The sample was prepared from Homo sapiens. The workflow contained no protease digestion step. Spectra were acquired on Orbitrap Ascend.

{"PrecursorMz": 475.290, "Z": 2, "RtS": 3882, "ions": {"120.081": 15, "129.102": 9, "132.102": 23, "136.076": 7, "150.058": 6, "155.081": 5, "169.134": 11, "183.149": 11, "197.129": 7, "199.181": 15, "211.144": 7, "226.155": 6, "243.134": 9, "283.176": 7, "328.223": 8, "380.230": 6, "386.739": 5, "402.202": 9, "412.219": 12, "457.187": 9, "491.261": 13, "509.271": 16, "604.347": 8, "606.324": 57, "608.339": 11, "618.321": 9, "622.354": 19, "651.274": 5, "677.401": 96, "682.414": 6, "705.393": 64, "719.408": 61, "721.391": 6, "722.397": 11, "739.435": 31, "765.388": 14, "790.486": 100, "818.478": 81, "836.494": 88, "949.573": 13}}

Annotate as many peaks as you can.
[(132.102, "y1 +L"), (328.223, "y3 +PV"), (682.414, "y6 +PKE"), (739.435, "y7 +G"), (836.494, "y8 +P"), (211.144, "b2 +LP"), (622.354, "b6"), (719.408, "b7 +P"), (818.478, "b8 +V"), (604.347, "b6-H2O"), (183.149, "a2"), (790.486, "a8"), (949.573, "p"), (283.176, "internal GPK"), (380.230, "internal PGPK"), (412.219, "internal GPKE"), (509.271, "internal PGPKE"), (606.324, "internal PGPKEP")]

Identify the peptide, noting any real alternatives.
LPGPKEPVL (very high, 99%)

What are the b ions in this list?
b2, b6, b7 and b8.

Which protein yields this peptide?
Atos homolog protein B (ATOSB, Q7L5A3), residues 290 to 298.

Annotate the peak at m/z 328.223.
m/z 328.223, ion y3, the last 3 residues (PVL), charge 1+.